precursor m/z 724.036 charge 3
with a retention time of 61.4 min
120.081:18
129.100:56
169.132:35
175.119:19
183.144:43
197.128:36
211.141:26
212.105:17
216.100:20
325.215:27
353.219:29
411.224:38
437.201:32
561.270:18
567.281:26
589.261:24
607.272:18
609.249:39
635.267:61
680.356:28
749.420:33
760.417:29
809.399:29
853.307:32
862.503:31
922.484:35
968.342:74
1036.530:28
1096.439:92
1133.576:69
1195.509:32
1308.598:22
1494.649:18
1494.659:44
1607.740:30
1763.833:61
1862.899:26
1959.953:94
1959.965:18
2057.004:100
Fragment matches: 169.132: internal PV-CO | 175.119: y1 | 197.128: internal PV | 353.219: internal PVGV | 437.201: y3 | 609.249: y5 | 862.503: b9 | 968.342: y8 | 1096.439: y9 | 1195.509: y10 | 1308.598: y11 | 1494.659: y13 | 1607.740: y14 | 1763.833: y16 | 1862.899: y17 | 1959.953: y18 | 2057.004: y19
Call: IPPVGVIGELVKDEDGDMMR (high, 90%); alternatively LPPVGVIGELVKDEDGDMMR (very low, 5%)
The sequence fits with Ile and with Leu.
Modifications: none
Calculated monoisotopic mass: 2169.0810 Da
Intensity explained: 53%
Bonds covered: 13 of 19
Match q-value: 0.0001

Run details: Protease: trypsin.